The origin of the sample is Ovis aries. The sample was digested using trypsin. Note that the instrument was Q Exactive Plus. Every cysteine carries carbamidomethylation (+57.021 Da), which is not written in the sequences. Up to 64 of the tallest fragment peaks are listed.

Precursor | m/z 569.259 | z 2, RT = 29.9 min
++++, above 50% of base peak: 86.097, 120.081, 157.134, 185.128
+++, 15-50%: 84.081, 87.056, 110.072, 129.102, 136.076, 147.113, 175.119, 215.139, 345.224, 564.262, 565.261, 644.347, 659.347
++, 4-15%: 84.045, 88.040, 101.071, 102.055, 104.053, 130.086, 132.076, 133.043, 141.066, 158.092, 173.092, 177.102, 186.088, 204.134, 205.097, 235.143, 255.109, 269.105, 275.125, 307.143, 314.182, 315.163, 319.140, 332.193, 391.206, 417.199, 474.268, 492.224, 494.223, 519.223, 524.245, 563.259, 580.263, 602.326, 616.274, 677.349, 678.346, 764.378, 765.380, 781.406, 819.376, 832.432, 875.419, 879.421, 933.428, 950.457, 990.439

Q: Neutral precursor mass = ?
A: 1136.503 Da = 2 × (m/z − 1.00728).

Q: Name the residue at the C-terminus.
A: Residue: arginine (R).

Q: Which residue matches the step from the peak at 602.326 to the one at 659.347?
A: The step is 57.021; glycine (G) has residue mass 57.021 and matches it.

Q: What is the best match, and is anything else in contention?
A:
#1 FGNCGQEGLR, 99%

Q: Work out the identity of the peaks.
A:
84.045	imm. E-H2O
86.097	imm. L/I
87.056	imm. N
101.071	imm. Q
102.055	imm. E
120.081	imm. F
133.043	imm. C(cam)
158.092	y1-NH3
175.119	y1
177.102	a2
205.097	b2
319.140	b3
345.224	y3
474.268	y4
602.326	y5
659.347	y6
819.376	y7
933.428	y8
990.439	y9